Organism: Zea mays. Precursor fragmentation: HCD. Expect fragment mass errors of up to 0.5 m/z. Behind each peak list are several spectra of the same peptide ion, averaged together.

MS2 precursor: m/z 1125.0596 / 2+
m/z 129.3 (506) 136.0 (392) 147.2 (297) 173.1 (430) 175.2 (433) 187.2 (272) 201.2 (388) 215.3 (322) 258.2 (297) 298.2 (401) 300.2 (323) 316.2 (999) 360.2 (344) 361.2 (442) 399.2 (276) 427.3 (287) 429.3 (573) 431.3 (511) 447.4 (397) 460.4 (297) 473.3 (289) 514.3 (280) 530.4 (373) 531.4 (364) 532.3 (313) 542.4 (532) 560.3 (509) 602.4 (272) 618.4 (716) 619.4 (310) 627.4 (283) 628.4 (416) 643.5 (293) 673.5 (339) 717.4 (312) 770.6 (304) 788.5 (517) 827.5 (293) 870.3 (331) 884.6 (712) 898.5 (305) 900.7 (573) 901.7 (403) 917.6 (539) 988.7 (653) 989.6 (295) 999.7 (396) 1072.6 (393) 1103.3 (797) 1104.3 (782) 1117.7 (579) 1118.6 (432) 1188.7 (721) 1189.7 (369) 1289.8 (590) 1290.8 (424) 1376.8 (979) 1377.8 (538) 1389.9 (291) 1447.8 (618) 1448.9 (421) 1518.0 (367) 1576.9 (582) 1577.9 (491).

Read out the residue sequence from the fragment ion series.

Precursor record: m/z 1125.0596 | charge 2+ | neutral mass 2248.105 Da.

y series, read from the C-terminus, beginning at water plus a proton (19.018):
y1 175.2: +156.2 = R
y2 361.2: +186.0 = W
y3 460.4: +99.2 = V
y5 618.4: +158.0 = a gap consistent with A + S, or G + T
y6 717.4: +99.0 = V
y7 788.5: +71.1 = A
y8 917.6: +129.1 = E
y9 988.7: +71.1 = A
y10 1117.7: +129.0 = E
y11 1188.7: +71.0 = A
y12 1289.8: +101.1 = T
y13 1376.8: +87.0 = S
y14 1447.8: +71.0 = A
y15 1576.9: +129.1 = E
Gap between the last y ion and the whole peptide (MH+): 672.2 = a stretch that the mass alone does not identify

b ions read from the N-terminal end; the starting point is a proton (1.007):
b2 201.2: +200.2 = a gap consistent with A + E, or C + P, or L/I + S, or T + V
b3 316.2: +115.0 = D
b4 447.4: +131.2 = M
b5 560.3: +112.9 = L/I
b6 673.5: +113.2 = L/I

Reading, N- to C-terminus: (200.2 Da)DMLLEASTAEAEAV(158.0 Da)VWR (unresolved stretches are given as masses). Mass does not tell L from I, so L stands for either.

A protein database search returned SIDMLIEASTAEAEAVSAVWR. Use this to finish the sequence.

The gap of 200.2 is SI, calculated 200.116.
The gap of 158.0 is SA, calculated 158.069.
Peptide mass: 2248.105 Da (calculated).

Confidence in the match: 99%
Peak identities:
* 173.1 = a2
* 175.2 = y1
* 201.2 = b2
* 298.2 = b3-H2O
* 316.2 = b3
* 361.2 = y2
* 429.3 = b4-H2O
* 447.4 = b4
* 460.4 = y3
* 514.3 = y4-NH3
* 542.4 = b5-H2O
* 560.3 = b5
* 618.4 = y5
* 619.4 = y5 iso1
* 673.5 = b6
* 717.4 = y6
* 788.5 = y7
* 917.6 = y8
* 988.7 = y9
* 989.6 = y9 iso1
* 1117.7 = y10
* 1118.6 = y10 iso1
* 1188.7 = y11
* 1189.7 = y11 iso1
* 1289.8 = y12
* 1290.8 = y12 iso1
* 1376.8 = y13
* 1377.8 = y13 iso1
* 1447.8 = y14
* 1448.9 = y14 iso1
* 1576.9 = y15
* 1577.9 = y15 iso1